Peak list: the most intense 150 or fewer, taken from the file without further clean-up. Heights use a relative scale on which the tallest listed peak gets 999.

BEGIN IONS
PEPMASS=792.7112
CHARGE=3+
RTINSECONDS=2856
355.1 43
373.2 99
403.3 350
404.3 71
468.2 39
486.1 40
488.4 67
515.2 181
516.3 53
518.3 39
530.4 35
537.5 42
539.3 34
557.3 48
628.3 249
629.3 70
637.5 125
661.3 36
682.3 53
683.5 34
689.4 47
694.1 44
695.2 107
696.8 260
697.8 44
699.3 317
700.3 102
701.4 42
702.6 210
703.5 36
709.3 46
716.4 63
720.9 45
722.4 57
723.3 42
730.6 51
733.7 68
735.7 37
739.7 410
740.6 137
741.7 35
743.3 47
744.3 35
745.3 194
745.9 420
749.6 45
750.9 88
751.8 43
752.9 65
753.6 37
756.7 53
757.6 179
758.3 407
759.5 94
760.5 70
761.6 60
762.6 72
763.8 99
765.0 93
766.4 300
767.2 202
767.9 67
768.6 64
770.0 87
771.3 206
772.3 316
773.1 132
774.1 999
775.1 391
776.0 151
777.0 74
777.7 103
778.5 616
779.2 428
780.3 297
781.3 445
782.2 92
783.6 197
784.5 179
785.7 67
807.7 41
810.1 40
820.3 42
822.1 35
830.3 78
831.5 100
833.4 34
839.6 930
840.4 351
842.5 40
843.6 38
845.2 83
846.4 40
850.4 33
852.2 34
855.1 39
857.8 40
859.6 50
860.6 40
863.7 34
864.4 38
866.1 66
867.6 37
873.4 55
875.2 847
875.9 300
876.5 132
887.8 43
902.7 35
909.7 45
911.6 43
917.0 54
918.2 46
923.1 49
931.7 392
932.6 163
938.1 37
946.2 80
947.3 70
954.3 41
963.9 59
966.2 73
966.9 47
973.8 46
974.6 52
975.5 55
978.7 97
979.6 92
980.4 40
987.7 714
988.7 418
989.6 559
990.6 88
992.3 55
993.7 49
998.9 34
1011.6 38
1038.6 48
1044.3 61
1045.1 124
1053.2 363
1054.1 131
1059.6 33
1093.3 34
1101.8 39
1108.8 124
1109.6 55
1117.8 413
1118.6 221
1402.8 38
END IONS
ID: (carb)-VEQDLAMGTDAEGEKIKDPMR
Match confidence: 80%
Neutral mass: 2375.112 Da
Peak labels:
403.3,y3
518.3,y4
637.5,y11^2
695.2,y12^2
774.1,y14^2
839.6,y15^2
875.2,y16^2
931.7,y17^2
1053.2,y19^2
702.6,y19^3
1117.8,y20^2
515.2,b4
699.3,b6
987.7,b18^2
765.0,y14-H2O^2
1108.8,y20-H2O^2
978.7,b18-H2O^2
745.3,b14^2 or y13^2
404.3,y3+i
516.3,b4+i
700.3,b6+i

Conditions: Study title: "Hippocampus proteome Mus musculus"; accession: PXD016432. The biological material was derived from Mus musculus. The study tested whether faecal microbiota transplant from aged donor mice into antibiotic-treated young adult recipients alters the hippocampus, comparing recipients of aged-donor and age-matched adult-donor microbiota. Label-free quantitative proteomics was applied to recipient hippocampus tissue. The peptides come from proteins digested with trypsin. Precursors were fragmented using CID; instrument: Orbitrap Fusion ETD. Low-resolution MS/MS; allow 0.5 m/z on fragment masses.